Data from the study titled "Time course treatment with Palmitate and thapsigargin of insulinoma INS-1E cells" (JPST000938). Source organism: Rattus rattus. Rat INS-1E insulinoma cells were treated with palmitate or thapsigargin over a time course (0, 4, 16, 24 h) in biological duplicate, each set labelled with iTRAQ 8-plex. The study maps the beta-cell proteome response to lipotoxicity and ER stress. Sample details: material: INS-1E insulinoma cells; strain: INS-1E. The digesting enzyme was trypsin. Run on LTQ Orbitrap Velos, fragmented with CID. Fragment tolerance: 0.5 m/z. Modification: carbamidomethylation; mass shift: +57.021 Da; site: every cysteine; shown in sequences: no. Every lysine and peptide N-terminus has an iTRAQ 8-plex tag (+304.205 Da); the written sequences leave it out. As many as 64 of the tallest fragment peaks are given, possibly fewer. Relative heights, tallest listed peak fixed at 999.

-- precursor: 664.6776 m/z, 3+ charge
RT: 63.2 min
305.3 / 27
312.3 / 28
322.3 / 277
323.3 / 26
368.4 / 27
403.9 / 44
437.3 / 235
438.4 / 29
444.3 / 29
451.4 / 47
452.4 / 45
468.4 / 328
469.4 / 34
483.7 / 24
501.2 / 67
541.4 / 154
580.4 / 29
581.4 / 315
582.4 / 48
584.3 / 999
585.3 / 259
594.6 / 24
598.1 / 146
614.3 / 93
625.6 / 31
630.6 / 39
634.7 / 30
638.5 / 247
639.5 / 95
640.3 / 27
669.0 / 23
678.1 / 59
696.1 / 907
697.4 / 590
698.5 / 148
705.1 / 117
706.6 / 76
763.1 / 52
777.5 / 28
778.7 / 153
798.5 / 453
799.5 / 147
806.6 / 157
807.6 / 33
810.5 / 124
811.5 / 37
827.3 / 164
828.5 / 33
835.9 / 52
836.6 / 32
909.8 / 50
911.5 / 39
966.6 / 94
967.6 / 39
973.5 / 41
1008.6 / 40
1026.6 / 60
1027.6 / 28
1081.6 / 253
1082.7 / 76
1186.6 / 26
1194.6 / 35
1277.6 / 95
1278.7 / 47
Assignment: YLGPACDLTLFDFR
Chance of being right: 99%
Modifications: only the fixed ones | Chemical formula: C85[13C]7H138N21[15N]O25S | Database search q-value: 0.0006 | Residues the ladder does not order: P4-A5, F13-R14
Ion assignments:
* 322.3 = y2 +FR
* 437.3 = y3 +D
* 584.3 = y4 +F
* 697.4 = y5 +L
* 798.5 = y6 +T
* 911.5 = y7 +L
* 1026.6 = y8 +D
* 1186.6 = y9 +C
* 678.1 = y11++ +PA
* 706.6 = y12++ +G
* 763.1 = y13++ +L
* 468.4 = b1 +Y
* 581.4 = b2 +L
* 638.5 = b3 +G
* 806.6 = b5 +PA
* 966.6 = b6 +C
* 1081.6 = b7 +D
* 541.4 = b7++
* 1194.6 = b8 +L
* 598.1 = b8++
* 705.1 = b10++ +TL
* 778.7 = b11++ +F
* 305.3 = y2-NH3
* 1008.6 = y8-H2O
* 1277.6 = b9-H2O
* 696.1 = b10-H2O++
* 827.3 = b12-H2O++
* 438.4 = y3 isotope
* 469.4 = b1 isotope
* 582.4 = b2 isotope
* 585.3 = y4 isotope
* 639.5 = b3 isotope
* 698.5 = y5 isotope
* 799.5 = y6 isotope
* 807.6 = b5 isotope
* 967.6 = b6 isotope
* 1027.6 = y8 isotope
* 1082.7 = b7 isotope
* 1278.7 = b9-H2O isotope